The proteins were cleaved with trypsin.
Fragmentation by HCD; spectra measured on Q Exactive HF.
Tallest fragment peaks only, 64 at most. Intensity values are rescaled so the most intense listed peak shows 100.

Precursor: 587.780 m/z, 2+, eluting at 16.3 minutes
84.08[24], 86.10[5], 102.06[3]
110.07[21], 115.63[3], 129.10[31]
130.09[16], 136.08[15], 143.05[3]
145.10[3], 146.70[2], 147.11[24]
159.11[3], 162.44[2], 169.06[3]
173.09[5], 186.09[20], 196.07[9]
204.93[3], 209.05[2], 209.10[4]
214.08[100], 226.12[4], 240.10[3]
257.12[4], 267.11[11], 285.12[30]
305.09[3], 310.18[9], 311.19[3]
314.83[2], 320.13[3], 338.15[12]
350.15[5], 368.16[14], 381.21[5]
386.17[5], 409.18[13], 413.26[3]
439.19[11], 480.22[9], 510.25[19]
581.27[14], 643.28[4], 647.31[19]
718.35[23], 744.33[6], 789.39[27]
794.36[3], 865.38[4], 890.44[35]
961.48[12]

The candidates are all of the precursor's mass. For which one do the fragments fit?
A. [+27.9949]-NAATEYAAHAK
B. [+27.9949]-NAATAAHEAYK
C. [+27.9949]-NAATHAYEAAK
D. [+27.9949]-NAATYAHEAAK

Select B ([+27.9949]-NAATAAHEAYK). The b and y ions that match come to 8 for A, 13 for B, 8 for C and 8 for D.

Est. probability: 0.85
Fragment matches: 84.08 immonium K-NH3, 102.06 immonium E, 110.07 immonium H, 129.10 y(1)-H2O, 130.09 y(1)-NH3, 136.08 immonium Y, 143.05 b(1), 145.10 int. AT-CO, 147.11 y(1), 173.09 int. AT, 186.09 a(2), 196.07 b(2)-H2O, 209.10 int. AH, 214.08 b(2), 257.12 a(3), 267.11 b(3)-H2O, 285.12 b(3), 310.18 y(2), 320.13 int. AHE-H2O, 338.15 int. AHE, 368.16 b(4)-H2O, 381.21 y(3), 386.17 b(4), 409.18 int. AAHE, 439.19 b(5)-H2O, 647.31 y(5), 718.35 y(6), 789.39 y(7), 865.38 b(9), 890.44 y(8), 961.48 y(9)